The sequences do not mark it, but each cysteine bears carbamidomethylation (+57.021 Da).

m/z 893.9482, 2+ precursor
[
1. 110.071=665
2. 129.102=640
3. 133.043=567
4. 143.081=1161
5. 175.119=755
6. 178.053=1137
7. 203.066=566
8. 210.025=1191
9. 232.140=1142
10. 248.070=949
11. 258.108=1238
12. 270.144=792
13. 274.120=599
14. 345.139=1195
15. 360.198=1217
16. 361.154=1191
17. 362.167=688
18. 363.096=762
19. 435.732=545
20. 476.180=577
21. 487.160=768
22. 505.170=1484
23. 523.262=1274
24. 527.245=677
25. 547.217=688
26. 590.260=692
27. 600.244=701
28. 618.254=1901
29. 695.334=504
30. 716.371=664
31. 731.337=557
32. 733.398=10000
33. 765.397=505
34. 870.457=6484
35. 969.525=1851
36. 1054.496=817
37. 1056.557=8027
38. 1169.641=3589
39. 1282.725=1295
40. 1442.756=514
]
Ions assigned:
mz,ion
175.119,y1
232.140,y2
360.198,y3
523.262,y4
733.398,y6
870.457,y7
969.525,y8
1056.557,y9
1169.641,y10
1282.725,y11
1442.756,y12
765.397,y13(2+)
143.081,b2
258.108,b3
345.139,b4
505.170,b5
618.254,b6
731.337,b7
1054.496,b10
716.371,y6-NH3
487.160,b5-H2O
600.244,b6-H2O
590.260,a6
203.066,internal-DS
248.070,internal-SC
274.120,internal-CL
361.154,internal-SCL
363.096,internal-DSC
476.180,internal-DSCL
110.071,immonium H
133.043,immonium C(cam)
Possible sequences:
- AADSCLISVHPLYQGR (99%)
Elemental formula: C77H123N23O24S
Monoisotopic mass: 1785.8832 Da
Mass error: -0.8 ppm
Bonds covered: 13 of 15
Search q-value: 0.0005
Observed mass: 1785.882 Da
Order not shown by the fragments: P11-L12

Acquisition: Species of origin: Macrostomum lignano. Experimental condition: strain: DV1; material: adhesive footprints. Protease for the digest: trypsin. The spectra come from Q Exactive, and fragmentation was by HCD.